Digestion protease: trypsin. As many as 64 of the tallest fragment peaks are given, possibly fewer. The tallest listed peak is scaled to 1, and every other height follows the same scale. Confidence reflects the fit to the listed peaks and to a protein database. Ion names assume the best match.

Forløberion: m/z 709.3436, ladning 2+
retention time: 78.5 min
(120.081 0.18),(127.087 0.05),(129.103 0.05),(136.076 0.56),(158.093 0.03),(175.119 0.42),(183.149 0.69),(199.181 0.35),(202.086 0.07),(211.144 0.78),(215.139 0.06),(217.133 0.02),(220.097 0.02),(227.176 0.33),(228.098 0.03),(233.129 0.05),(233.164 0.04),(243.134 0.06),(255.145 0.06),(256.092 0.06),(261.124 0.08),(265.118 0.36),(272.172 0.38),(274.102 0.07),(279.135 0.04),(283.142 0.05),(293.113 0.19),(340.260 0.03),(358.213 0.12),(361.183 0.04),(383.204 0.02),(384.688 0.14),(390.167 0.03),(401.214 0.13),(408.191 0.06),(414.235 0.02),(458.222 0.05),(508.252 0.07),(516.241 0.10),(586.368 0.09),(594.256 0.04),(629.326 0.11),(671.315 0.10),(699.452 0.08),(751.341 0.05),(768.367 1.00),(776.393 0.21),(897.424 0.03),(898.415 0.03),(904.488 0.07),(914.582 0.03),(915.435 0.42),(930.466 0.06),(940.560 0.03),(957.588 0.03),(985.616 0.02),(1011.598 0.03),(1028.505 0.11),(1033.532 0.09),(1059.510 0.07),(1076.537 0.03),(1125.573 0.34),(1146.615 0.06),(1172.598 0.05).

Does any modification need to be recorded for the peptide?
None to report.

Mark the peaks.
120.081 imm(F) | 136.076 imm(Y) | 158.093 y1-NH3 | 175.119 y1 | 183.149 PL-CO internal | 211.144 PL internal | 233.129 PY-CO internal | 261.124 PY internal | 265.118 a2 | 293.113 b2 | 358.213 PLF internal | 361.183 y3 | 384.688 y6²⁺ | 390.167 b3 | 408.191 FPY internal | 458.222 y7²⁺ | 508.252 y4 | 594.256 PYFAD internal | 671.315 y5 | 751.341 y6-NH3 | 768.367 y6 | 897.424 y7-H2O | 898.415 y7-NH3 | 915.435 y7 | 1125.573 y9

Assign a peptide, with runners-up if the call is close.
YEPLFPYFADR - 99%

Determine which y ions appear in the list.
y1, y3, y4, y5, y6, y7 and y9.

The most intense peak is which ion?
The ion y6 gives the peak at m/z 768.367; it corresponds to the last 6 residues (PYFADR), charge 1+.